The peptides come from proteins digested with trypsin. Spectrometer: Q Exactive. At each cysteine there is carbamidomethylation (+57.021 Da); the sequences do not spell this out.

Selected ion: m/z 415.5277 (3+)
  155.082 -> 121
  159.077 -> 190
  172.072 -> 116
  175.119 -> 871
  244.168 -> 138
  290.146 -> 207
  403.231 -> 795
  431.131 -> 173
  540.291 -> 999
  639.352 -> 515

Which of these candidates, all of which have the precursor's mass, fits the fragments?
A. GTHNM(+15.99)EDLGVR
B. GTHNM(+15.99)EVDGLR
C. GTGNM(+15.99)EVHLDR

C; GTGNM(+15.99)EVHLDR.

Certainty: 0.99
Peak identities:
159.077,b2
172.072,int. GN
175.119,y1
290.146,y2
403.231,y3
540.291,y4
639.352,y5